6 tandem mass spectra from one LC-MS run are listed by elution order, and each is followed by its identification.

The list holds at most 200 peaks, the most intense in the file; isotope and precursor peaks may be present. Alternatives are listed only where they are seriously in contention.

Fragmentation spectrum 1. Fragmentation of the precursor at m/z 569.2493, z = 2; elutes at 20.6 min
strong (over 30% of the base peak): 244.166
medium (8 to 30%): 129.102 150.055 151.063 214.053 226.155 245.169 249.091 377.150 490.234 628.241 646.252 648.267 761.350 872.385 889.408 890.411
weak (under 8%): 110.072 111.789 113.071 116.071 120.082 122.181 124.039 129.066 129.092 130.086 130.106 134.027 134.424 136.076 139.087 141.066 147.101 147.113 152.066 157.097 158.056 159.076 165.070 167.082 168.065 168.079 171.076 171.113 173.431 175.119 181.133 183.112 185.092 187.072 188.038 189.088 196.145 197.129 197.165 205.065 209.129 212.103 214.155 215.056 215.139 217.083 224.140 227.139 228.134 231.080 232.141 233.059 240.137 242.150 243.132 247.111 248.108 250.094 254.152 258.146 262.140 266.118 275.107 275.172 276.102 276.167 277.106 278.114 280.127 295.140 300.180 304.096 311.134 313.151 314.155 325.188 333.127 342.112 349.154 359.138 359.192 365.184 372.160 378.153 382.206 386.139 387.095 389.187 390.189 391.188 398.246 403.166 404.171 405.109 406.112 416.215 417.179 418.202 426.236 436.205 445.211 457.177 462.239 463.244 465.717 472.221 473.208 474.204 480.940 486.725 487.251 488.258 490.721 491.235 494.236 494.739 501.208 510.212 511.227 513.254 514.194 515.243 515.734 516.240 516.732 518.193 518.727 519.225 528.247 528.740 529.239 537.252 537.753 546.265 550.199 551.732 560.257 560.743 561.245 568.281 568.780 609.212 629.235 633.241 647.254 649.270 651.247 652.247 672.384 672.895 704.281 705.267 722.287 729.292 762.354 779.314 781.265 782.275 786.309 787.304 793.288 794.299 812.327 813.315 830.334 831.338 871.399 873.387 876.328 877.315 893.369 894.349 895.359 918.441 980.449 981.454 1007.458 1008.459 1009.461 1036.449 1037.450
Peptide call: TM[+15.9949]QIC[+58.0055]AGDPK - 0.90
Protein: Granzyme F (Gzmf, P08883)
Explained peaks: 129.07 internal AG; 129.10 y1-18; 130.09 y1-17; 130.11 y1-18 iso1; 147.11 y1; 185.09 b2-64; 205.07 internal C[+58.0055]A-28; 214.16 internal QI-28; 226.16 y2-18; 227.14 y2-17; 231.08 b2-18; 233.06 internal C[+58.0055]A; 242.15 internal QI; 244.17 y2; 245.17 y2 iso1; 247.11 internal IC[+58.0055]-28; 248.11 internal M[+15.9949]Q-28; 249.09 b2; 250.09 b2 iso1; 275.11 internal IC[+58.0055]; 276.10 internal M[+15.9949]Q; 277.11 internal M[+15.9949]Q iso1; 313.15 b3-64; 314.16 b3-64 iso1; 349.15 a3; 359.14 b3-18; 359.19 y3; 377.15 b3; 378.15 b3 iso1; 389.19 internal M[+15.9949]QI; 390.19 internal M[+15.9949]QI iso1; 403.17 internal QIC[+58.0055]; 404.17 internal QIC[+58.0055] iso1; 405.11 internal C[+58.0055]AGD; 406.11 internal C[+58.0055]AGD iso1; 416.22 y4; 426.24 b4-64; 436.21 y8-18^2; 445.21 y8^2; 462.24 a4; 463.24 a4 iso1; 472.22 b4-18; 473.21 b4-17; 474.20 internal QIC[+58.0055]A; 486.73 y9-64^2; 487.25 y5; 488.26 y5 iso1; 490.23 b4; 491.24 b4 iso1; 510.21 y9-17^2; 518.73 y9^2; 519.23 y9^2 iso1; 537.25 precursor-64^2; 537.75 precursor-64^2 iso1; 550.20 internal M[+15.9949]QIC[+58.0055]; 560.74 precursor-17^2; 561.25 precursor-17^2 iso1; 633.24 b5-18; 648.27 y6; 649.27 y6 iso1; 651.25 b5; 652.25 b5 iso1; 704.28 b6-18; 705.27 b6-17; 722.29 b6; 761.35 y7; 762.35 y7 iso1; 779.31 b7; 830.33 b8-64; 831.34 b8-64 iso1; 871.40 y8-18; 872.39 y8-17; 873.39 y8-17 iso1; 876.33 b8-18; 877.32 b8-17; 889.41 y8; 890.41 y8 iso1; 1036.45 y9; 1037.45 y9 iso1

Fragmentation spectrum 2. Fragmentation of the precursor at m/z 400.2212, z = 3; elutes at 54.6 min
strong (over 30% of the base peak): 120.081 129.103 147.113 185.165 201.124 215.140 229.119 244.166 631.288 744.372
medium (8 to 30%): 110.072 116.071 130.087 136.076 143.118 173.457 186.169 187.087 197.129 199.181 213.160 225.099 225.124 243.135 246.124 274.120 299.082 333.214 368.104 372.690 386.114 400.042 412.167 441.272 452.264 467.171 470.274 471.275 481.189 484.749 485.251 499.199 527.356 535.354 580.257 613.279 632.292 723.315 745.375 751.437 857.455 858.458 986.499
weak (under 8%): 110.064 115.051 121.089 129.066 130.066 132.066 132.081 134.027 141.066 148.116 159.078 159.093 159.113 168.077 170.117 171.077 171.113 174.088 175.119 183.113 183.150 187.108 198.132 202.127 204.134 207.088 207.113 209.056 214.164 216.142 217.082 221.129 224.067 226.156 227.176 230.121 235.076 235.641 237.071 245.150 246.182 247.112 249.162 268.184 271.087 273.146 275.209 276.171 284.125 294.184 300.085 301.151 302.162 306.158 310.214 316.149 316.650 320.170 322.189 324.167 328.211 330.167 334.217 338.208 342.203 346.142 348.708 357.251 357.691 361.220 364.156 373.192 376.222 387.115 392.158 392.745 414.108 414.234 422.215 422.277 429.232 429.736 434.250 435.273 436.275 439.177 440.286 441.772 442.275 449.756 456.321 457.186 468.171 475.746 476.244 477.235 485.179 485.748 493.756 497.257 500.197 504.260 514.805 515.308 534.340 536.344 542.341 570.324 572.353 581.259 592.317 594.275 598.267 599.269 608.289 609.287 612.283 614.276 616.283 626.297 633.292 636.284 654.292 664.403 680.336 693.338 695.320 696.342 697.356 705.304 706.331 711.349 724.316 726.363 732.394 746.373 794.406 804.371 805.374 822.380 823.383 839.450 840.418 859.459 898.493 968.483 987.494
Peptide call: LVELLC[+58.0055]HSVK - 0.90
Protein: Podocalyxin (Podxl, Q9R0M4)
Explained peaks: 110.07 immonium H; 129.10 y1-18; 130.09 y1-17; 147.11 y1; 148.12 y1 iso1; 185.17 a2; 186.17 a2 iso1; 213.16 b2; 214.16 b2 iso1; 235.64 y4^2; 246.18 y2; 306.16 internal HSV-18; 316.15 y5^2; 316.65 y5^2 iso1; 324.17 internal HSV; 333.21 y3; 334.22 y3 iso1; 342.20 b3; 368.10 internal C[+58.0055]HS-18; 372.69 y6^2; 373.19 y6^2 iso1; 386.11 internal C[+58.0055]HS; 387.12 internal C[+58.0055]HS iso1; 412.17 internal LC[+58.0055]H; 429.23 y7^2; 429.74 y7^2 iso1; 452.26 y4-18; 470.27 y4; 471.28 y4 iso1; 484.75 y8-18^2; 485.18 internal C[+58.0055]HSV; 485.25 y8-18^2 iso1; 485.75 y8-18^2 iso2; 493.76 y8^2; 499.20 internal LC[+58.0055]HS; 500.20 internal LC[+58.0055]HS iso1; 613.28 y5-18; 614.28 y5-18 iso1; 631.29 y5; 632.29 y5 iso1; 633.29 y5 iso2; 726.36 y6-18; 744.37 y6; 745.38 y6 iso1; 746.37 y6 iso2; 839.45 y7-18; 857.46 y7; 858.46 y7 iso1; 859.46 y7 iso2; 968.48 y8-18; 986.50 y8; 987.49 y8 iso1

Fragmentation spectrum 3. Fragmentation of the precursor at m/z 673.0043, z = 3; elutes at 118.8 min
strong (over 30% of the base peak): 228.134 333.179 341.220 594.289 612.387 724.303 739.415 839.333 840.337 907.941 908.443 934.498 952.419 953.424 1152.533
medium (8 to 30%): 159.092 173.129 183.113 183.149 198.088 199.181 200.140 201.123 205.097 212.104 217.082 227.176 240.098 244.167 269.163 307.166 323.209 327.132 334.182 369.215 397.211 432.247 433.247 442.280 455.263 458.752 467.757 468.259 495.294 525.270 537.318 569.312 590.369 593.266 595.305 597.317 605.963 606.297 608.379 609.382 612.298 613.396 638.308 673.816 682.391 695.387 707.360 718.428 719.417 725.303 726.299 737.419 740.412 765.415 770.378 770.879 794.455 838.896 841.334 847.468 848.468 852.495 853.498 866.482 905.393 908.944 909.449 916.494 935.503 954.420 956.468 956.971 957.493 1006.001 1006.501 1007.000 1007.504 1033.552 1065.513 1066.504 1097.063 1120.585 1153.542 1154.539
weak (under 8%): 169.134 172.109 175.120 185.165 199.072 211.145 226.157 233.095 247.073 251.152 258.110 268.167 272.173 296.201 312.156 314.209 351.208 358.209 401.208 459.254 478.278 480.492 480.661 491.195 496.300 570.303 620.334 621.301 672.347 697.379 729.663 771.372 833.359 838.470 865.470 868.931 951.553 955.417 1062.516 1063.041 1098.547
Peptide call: QVIPGLEQSLLDMC[+58.0055]VGEK - 0.90
Protein: Peptidyl-prolyl cis-trans isomerase FKBP11 (Fkbp11, Q9D1M7)
Explained peaks: 200.14 a2; 228.13 b2; 268.17 internal IPG; 296.20 internal SLL-18; 314.21 internal SLL; 323.21 b3-18; 333.18 y3; 334.18 y3 iso1; 341.22 b3; 397.21 internal PGLE; 432.25 y4; 433.25 y4 iso1; 495.29 b5; 496.30 b5 iso1; 525.27 internal PGLEQ; 590.37 b6-18; 593.27 y5; 608.38 b6; 609.38 b6 iso1; 612.30 internal PGLEQS; 719.42 b7-18; 724.30 y6; 725.30 y6 iso1; 726.30 y6 iso2; 737.42 b7; 838.90 y15^2; 839.33 y7; 840.34 y7 iso1; 841.33 y7 iso2; 847.47 b8-18; 848.47 b8-18 iso1; 865.47 b8; 934.50 b9-18; 935.50 b9-18 iso1; 952.42 y8; 953.42 y8 iso1; 954.42 y8 iso2; 955.42 y8 iso3; 1065.51 y9; 1066.50 y9 iso1; 1152.53 y10; 1153.54 y10 iso1; 1154.54 y10 iso2

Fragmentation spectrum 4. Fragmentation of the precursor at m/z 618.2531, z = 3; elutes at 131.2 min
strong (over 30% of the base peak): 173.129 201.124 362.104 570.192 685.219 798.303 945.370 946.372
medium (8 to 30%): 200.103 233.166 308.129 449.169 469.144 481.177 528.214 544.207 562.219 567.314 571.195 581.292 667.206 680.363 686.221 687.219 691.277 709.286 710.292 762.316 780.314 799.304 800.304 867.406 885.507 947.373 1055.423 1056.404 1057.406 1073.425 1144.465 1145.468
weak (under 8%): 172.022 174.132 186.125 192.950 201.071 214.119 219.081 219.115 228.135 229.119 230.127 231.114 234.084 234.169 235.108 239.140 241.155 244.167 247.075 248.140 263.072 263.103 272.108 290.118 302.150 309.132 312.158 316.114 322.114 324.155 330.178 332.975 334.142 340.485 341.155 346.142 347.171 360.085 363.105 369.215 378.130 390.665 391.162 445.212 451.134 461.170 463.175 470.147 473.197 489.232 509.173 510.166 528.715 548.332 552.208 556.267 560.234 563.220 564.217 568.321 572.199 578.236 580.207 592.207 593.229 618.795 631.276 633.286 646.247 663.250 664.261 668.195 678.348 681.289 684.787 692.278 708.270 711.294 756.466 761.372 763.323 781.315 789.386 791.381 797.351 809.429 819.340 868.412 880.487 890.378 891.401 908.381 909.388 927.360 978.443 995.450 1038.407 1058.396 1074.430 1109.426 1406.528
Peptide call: TVMDDFAQFLDTC[+58.0055]C[+58.0055]K - 0.90
Protein: Albumin (Alb, P07724)
Explained peaks: 173.13 a2; 174.13 a2 iso1; 200.10 internal AQ; 201.12 b2; 219.08 internal MD-28; 219.12 internal FA; 229.12 internal LD; 231.11 internal VM; 235.11 internal DF-28; 247.08 internal MD; 263.07 internal TC[+58.0055]; 263.10 internal DF; 290.12 y2-18; 308.13 y2; 309.13 y2 iso1; 334.14 internal DFA; 346.14 internal VMD; 347.17 internal FAQ; 362.10 internal MDD; 363.11 internal MDD iso1; 378.13 internal DDF; 449.17 internal DDFA; 451.13 y3-18; 461.17 internal VMDD; 469.14 y3; 470.15 y3 iso1; 473.20 y7^2; 509.17 internal MDDF; 528.21 y8-18^2; 528.72 y8-18^2 iso1; 544.21 b5-18; 562.22 b5; 563.22 b5 iso1; 564.22 y9-17^2; 570.19 y4; 571.20 y4 iso1; 572.20 y4 iso2; 667.21 y5-18; 668.20 y5-17; 681.29 a6; 685.22 y5; 686.22 y5 iso1; 687.22 y5 iso2; 691.28 b6-18; 692.28 b6-18 iso1; 709.29 b6; 710.29 b6 iso1; 711.29 b6 iso2; 762.32 b7-18; 763.32 b7-18 iso1; 780.31 b7; 781.32 b7 iso1; 798.30 y6; 799.30 y6 iso1; 800.30 y6 iso2; 890.38 b8-18; 908.38 b8; 909.39 b8 iso1; 927.36 y7-18; 945.37 y7; 946.37 y7 iso1; 947.37 y7 iso2; 1056.40 y8-17; 1057.41 y8-17 iso1; 1058.40 y8-17 iso2; 1073.43 y8; 1074.43 y8 iso1; 1144.47 y9; 1145.47 y9 iso1

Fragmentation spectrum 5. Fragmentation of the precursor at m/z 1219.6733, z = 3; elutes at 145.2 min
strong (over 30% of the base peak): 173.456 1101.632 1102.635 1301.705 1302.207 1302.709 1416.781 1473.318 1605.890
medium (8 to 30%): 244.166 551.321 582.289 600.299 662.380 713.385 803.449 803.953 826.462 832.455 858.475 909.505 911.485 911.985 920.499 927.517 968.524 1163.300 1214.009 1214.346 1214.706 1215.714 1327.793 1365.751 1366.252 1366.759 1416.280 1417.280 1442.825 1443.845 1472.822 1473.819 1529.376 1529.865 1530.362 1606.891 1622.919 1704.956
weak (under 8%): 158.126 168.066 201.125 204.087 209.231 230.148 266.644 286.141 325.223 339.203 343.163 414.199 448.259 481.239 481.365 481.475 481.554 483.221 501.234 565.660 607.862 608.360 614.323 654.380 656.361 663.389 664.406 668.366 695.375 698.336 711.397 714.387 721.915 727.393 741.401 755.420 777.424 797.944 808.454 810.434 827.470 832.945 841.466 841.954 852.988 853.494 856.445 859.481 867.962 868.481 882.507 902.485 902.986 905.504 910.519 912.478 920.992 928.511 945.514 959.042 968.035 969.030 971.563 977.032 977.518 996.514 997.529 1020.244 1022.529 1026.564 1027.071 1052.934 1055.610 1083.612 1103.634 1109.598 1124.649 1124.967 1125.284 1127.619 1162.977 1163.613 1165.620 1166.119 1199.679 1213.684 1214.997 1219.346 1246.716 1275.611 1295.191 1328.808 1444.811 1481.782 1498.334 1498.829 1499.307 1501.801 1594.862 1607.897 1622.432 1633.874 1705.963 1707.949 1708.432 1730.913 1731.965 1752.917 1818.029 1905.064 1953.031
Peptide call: AVDQSVLLTKPEAELSASLVYDLLPVKDLTGFPK - 0.99
Explained intensity: 83%; Protein: Alpha-2-macroglobulin-P (A2m, Q6GQT1)
Explained peaks: 201.13 internal LS; 230.15 internal TK; 244.17 y2; 266.64 y5-17^2; 286.14 b3; 325.22 internal PVK; 343.16 internal VDQ; 414.20 b4; 448.26 y4; 483.22 b5-18; 501.23 b5; 551.32 y10^2; 582.29 b6-18; 600.30 b6; 607.86 y11^2; 608.36 y11^2 iso1; 654.38 internal PVKDLT; 662.38 y6; 663.39 y6 iso1; 664.41 y12^2; 668.37 b13-17^2; 695.38 b7-18; 713.39 b7; 714.39 b7 iso1; 721.92 y13^2; 741.40 b14^2; 777.42 y7; 797.94 b15^2; 803.45 y14^2; 803.95 y14^2 iso1; 808.45 b8-18; 826.46 b8; 827.47 b8 iso1; 832.46 b16-18^2; 832.95 b16-17^2; 841.47 b16^2; 841.95 b16^2 iso1; 852.99 y15^2; 853.49 y15^2 iso1; 867.96 b17-18^2; 868.48 b17-17^2; 905.50 y8; 909.51 y16^2; 911.49 b18-18^2; 911.99 b18-18^2 iso1; 912.48 b18-18^2 iso2; 920.50 b18^2; 920.99 b18^2 iso1; 927.52 b9; 928.51 b9 iso1; 968.04 b19-18^2; 968.52 b19-17^2; 969.03 b19-17^2 iso1; 977.03 b19^2; 977.52 b19^2 iso1; 1026.56 b20^2; 1027.07 b20^2 iso1; 1055.61 b10; 1083.61 y10-18; 1101.63 y10; 1102.64 y10 iso1; 1103.63 y10 iso2; 1162.98 y32^3; 1163.30 y32^3 iso1; 1165.62 b22^2; 1166.12 b22^2 iso1; 1213.68 precursor-18^3; 1214.01 precursor-17^3; 1214.35 precursor-17^3 iso1; 1214.71 y11; 1215.71 y11 iso1; 1301.71 y24^2; 1302.21 y24^2 iso1; 1302.71 y24^2 iso2; 1327.79 y12; 1328.81 y12 iso1; 1365.75 y25^2; 1366.25 y25^2 iso1; 1366.76 y25^2 iso2; 1416.28 y26^2; 1416.78 y26^2 iso1; 1417.28 y26^2 iso2; 1442.83 y13; 1443.85 y13 iso1; 1472.82 y27^2; 1473.32 y27^2 iso1; 1473.82 y27^2 iso2; 1481.78 b14; 1498.33 b28^2; 1498.83 b28^2 iso1; 1499.31 b28^2 iso2; 1529.38 y28^2; 1529.87 y28^2 iso1; 1530.36 y28^2 iso2; 1594.86 b15; 1605.89 y14; 1606.89 y14 iso1; 1607.90 y14 iso2; 1622.43 y30^2; 1622.92 y30^2 iso1; 1633.87 b31^2; 1704.96 y15; 1705.96 y15 iso1; 1752.92 b17; 1818.03 y16; 1905.06 y17; 1953.03 b19

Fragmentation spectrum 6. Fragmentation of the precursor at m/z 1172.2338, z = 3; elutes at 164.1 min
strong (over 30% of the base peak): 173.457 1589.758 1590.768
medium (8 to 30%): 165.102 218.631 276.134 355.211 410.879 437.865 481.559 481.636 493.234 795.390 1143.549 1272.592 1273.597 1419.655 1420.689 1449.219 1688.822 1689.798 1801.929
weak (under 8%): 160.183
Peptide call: FQSSAVMALQEASEAYLVGLFEDTNLC[+58.0055]AIHAK - 0.90
Explained peaks: 276.13 b2; 355.21 y3; 795.39 y14^2; 1143.55 y10; 1272.59 y11; 1273.60 y11 iso1; 1419.66 y12; 1589.76 y14; 1590.77 y14 iso1; 1688.82 y15; 1689.80 y15 iso1; 1801.93 y16

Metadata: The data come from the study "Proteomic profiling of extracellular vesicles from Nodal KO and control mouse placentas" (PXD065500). Sampled organism(s): Mus musculus. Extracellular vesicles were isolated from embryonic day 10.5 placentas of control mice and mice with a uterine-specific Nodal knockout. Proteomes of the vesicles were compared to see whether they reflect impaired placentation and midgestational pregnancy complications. Sample details: material: placental extracellular vesicles; time: embryonic day 10.5; extract: size exclusion chromatography EVs, gel band. The digesting enzyme was trypsin. The mass spectrometer used for acquisition was Orbitrap Fusion.